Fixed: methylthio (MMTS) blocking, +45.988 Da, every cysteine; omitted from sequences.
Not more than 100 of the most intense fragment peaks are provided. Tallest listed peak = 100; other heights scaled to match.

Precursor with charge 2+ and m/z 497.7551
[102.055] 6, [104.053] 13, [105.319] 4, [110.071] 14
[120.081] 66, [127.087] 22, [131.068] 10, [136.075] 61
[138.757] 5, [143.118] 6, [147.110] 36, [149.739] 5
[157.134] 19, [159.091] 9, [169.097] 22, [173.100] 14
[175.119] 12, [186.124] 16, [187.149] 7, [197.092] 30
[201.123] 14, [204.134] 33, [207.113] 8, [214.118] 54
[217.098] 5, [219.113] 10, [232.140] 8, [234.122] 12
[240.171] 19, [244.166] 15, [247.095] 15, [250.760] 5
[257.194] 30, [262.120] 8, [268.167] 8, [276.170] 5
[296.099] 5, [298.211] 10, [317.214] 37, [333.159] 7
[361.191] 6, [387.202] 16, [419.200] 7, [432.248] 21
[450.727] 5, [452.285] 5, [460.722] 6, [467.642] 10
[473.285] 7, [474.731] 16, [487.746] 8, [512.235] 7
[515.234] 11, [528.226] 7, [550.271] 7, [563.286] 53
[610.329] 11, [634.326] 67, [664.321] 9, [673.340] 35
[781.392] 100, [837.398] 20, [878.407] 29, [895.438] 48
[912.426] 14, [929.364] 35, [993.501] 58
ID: VNFAMDIGK (99%)
Modifications: none; Formula: C44H71N11O13S; Calculated monoisotopic mass: 993.4954 Da; Precursor error: +0.3 ppm; Bonds covered: 7 of 8; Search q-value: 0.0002; Neutral mass: 993.496 Da; Residues whose order the peaks leave open: G8-K9
Fragment assignments:
104.053 → imm M
120.081 → imm F
186.124 → a2
197.092 → b2-NH3
204.134 → y2
214.118 → b2
219.113 → FA internal
262.120 → NF internal
317.214 → y3
361.191 → b3
432.248 → y4
563.286 → y5
634.326 → y6
781.392 → y7
878.407 → y8-NH3
895.438 → y8

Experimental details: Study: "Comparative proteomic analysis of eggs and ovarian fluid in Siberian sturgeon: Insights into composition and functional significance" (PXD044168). organism=Acipenser baerii. Proteolytic enzyme: trypsin. The instrument was Orbitrap Exploris 480.